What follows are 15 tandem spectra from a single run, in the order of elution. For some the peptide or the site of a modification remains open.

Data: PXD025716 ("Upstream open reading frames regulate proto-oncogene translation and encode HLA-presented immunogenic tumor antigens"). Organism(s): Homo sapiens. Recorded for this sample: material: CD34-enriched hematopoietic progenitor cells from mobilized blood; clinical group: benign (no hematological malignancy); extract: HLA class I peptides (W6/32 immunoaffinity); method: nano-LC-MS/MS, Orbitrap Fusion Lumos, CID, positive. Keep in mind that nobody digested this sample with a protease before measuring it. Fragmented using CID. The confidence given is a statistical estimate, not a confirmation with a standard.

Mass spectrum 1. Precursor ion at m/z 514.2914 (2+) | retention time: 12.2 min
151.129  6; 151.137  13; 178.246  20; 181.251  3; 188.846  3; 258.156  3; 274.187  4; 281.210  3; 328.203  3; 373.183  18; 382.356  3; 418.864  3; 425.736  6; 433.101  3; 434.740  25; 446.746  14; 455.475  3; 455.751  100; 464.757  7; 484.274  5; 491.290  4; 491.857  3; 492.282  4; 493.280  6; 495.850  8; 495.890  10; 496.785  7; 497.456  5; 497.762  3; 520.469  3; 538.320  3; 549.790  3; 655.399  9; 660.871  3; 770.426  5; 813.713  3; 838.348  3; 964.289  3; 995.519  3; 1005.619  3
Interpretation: TRDQPRRV
Conf.: 75%
Could also be: none of these (prob. 25%)
Fragment annotation:
m/z 258.16: b2
m/z 274.19: y2
m/z 328.20: y5^2
m/z 373.18: b3
m/z 446.75: b7-H2O^2
m/z 455.75: b7^2
m/z 538.32: internal QPRR
m/z 655.40: y5
m/z 770.43: y6

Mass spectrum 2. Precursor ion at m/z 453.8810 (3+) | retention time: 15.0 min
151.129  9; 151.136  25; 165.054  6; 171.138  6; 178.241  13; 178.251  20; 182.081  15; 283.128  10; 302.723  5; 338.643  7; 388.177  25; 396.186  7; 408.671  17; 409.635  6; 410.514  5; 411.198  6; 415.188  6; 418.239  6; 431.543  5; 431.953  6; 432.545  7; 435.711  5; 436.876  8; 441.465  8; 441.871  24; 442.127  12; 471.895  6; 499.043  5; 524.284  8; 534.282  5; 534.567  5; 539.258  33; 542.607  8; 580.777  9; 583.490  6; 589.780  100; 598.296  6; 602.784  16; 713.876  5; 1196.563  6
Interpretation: unknown

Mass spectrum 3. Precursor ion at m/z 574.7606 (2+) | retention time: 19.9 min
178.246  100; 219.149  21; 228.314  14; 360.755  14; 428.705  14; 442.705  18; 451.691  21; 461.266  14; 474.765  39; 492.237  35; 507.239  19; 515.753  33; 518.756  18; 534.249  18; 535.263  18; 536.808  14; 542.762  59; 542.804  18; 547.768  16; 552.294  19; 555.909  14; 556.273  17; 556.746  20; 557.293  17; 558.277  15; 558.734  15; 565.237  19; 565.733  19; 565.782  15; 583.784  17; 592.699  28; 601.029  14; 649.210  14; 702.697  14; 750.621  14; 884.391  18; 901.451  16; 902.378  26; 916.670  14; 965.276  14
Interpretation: unassigned

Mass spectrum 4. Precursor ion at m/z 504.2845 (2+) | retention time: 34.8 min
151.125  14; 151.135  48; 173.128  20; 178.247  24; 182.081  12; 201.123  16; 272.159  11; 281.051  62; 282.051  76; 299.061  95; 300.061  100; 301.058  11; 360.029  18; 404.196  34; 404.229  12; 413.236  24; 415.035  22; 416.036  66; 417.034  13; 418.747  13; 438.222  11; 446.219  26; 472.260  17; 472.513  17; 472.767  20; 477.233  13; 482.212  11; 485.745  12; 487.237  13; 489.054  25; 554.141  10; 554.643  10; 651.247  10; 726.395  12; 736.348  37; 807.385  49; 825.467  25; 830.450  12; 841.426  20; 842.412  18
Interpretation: no peptide assigned

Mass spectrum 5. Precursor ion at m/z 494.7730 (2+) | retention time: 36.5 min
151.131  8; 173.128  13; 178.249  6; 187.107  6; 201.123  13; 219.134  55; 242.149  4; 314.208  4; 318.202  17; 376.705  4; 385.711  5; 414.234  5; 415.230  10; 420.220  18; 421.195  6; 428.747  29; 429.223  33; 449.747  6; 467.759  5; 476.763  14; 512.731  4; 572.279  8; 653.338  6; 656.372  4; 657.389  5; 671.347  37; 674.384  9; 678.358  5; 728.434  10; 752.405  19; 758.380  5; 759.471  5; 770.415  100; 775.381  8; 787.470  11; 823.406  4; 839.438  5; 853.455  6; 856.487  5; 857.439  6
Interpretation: ERNATVVSL
Conf.: 85%
Could also be: none of these (prob. 15%)
Precursor error: -3.5 ppm
Protein match: E3 ubiquitin-protein ligase TRAIP (TRAIP, Q9BWF2)
Fragment annotation:
m/z 187.11: internal VS
m/z 201.12: y2-H2O
m/z 219.13: y2
m/z 318.20: y3
m/z 376.71: b7-H2O^2
m/z 385.71: b7^2
m/z 420.22: b8-H2O^2
m/z 429.22: b8^2
m/z 572.28: b5
m/z 653.34: b6-H2O
m/z 671.35: b6
m/z 752.41: b7-H2O
m/z 770.42: b7
m/z 839.44: b8-H2O
m/z 857.44: b8

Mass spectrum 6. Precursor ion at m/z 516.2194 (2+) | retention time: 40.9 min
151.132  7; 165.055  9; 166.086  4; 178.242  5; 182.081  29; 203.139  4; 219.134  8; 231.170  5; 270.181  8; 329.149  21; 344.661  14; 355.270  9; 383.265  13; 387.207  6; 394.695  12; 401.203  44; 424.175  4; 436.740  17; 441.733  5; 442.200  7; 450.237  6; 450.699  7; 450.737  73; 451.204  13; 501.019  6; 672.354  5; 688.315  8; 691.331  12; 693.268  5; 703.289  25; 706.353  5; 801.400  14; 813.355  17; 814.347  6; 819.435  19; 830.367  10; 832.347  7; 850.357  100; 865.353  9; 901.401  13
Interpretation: NPTSSSEFY
Conf.: 45%
Could also be: none of these (prob. 55%)
Fragment annotation:
m/z 182.08: y1
m/z 329.15: y2
m/z 703.29: b7
m/z 832.35: b8-H2O
m/z 850.36: b8

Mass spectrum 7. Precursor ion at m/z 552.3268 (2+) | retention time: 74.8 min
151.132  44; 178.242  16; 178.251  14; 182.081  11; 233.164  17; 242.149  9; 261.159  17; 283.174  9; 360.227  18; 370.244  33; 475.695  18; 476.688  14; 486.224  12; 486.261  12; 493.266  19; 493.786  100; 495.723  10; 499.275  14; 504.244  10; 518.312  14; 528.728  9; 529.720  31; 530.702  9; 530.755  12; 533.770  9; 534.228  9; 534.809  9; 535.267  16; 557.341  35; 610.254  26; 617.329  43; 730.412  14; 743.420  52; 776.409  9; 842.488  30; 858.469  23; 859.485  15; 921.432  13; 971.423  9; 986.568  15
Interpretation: GLDFALLQKV
Conf.: 25%
Could also be: none of these (prob. 75%)
Fragment annotation:
m/z 370.24: internal LQK
m/z 493.79: b9^2
m/z 504.24: b5
m/z 617.33: b6
m/z 730.41: b7
m/z 858.47: b8
m/z 986.57: b9

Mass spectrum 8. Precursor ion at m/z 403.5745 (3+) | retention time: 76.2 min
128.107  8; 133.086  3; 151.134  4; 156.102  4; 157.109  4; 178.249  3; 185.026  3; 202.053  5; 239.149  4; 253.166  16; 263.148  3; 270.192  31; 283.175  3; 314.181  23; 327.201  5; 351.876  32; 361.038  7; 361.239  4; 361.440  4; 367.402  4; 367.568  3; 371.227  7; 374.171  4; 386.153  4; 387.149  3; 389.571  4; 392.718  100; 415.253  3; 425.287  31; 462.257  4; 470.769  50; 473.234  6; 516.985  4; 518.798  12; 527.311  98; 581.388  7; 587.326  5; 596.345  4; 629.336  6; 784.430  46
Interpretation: none found

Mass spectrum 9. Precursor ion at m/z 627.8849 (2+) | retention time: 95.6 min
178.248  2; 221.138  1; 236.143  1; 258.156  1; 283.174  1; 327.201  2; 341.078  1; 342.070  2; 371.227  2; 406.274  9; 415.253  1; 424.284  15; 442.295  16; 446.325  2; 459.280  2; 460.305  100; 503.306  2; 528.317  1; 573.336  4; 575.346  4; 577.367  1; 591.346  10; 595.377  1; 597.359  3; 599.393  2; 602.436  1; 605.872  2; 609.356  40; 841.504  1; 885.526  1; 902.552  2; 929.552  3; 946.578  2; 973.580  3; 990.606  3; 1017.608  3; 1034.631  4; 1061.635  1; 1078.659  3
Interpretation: no confident match

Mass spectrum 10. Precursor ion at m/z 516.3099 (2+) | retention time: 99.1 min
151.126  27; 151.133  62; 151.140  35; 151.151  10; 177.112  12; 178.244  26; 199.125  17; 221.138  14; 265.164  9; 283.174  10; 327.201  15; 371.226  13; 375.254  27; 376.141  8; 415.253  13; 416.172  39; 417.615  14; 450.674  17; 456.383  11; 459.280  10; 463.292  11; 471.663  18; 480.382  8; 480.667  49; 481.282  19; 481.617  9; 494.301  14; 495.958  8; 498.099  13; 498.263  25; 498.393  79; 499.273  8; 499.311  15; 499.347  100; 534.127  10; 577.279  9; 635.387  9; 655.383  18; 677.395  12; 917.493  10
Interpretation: no reliable match

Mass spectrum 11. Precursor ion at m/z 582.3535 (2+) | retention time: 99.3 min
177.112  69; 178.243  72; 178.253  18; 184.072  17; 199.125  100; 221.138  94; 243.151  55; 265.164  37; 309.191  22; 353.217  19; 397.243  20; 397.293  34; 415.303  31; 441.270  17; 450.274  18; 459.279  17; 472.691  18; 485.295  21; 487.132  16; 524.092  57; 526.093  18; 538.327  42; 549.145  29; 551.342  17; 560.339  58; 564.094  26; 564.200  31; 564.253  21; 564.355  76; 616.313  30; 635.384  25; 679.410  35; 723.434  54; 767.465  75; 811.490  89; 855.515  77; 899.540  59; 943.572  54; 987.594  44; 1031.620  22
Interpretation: no reliable match

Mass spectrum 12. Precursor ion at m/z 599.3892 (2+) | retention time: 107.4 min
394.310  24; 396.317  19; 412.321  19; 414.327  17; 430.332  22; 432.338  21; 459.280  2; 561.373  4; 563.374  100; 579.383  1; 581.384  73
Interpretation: not identified

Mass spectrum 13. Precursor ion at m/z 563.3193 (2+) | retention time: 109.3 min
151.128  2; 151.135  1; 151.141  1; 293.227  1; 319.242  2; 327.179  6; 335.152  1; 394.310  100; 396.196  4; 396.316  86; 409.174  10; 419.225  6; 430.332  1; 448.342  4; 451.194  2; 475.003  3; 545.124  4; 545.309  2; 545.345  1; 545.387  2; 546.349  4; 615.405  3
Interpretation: unassigned

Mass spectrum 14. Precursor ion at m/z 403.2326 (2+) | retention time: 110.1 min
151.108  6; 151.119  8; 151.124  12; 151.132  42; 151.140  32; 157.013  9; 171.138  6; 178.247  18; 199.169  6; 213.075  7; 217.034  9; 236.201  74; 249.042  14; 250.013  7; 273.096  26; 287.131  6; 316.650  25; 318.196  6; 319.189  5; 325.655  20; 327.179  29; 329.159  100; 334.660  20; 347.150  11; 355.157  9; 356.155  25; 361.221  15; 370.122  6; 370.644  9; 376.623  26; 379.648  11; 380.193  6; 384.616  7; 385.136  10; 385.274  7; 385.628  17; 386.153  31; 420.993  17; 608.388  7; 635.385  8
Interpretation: not identified

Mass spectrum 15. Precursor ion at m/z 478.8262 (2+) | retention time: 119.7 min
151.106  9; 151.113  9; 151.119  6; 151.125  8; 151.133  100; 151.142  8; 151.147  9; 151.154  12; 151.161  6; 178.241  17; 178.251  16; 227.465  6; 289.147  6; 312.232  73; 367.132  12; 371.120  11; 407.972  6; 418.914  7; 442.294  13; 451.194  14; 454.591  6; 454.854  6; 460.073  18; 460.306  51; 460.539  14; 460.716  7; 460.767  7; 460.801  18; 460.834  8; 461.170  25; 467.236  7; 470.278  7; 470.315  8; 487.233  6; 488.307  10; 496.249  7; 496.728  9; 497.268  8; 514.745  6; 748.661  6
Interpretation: unknown